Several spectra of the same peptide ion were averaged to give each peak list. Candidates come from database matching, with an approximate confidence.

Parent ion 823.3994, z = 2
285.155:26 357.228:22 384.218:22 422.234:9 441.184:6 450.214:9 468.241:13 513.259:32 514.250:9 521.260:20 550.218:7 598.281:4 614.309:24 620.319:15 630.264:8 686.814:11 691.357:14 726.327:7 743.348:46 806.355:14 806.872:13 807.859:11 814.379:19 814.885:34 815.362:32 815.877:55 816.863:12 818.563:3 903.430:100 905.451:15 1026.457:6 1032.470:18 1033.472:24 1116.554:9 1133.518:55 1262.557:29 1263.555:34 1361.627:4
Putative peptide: IGNVETEPDAVASESK
Match confidence: confident
Close rivals: n/a
Formula: C68H112N18O29
Matched intensity: 62%
Assignments:
285.155 26 b3
357.228 22 ?
384.218 22 b4
422.234 9 ?
441.184 6 ?
450.214 9 y4
468.241 13 ?
513.259 32 b5
514.250 9 ?
521.260 20 ?
550.218 7 ?
598.281 4 ?
614.309 24 b6
620.319 15 y6
630.264 8 ?
686.814 11 ?
691.357 14 y7
726.327 7 b7-NH3
743.348 46 b7
806.355 14 ?
806.872 13 ?
807.859 11 ?
814.379 19 precursor-H2O++
814.885 34 precursor-NH3++
815.362 32 ?
815.877 55 ?
816.863 12 ?
818.563 3 ?
903.430 100 y9
905.451 15 ?
1026.457 6 b10
1032.470 18 y10
1033.472 24 ?
1116.554 9 ?
1133.518 55 y11
1262.557 29 y12
1263.555 34 y12 13C
1361.627 4 y13

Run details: The sample under study is from Zea mays. Spectra were acquired by CID fragmentation.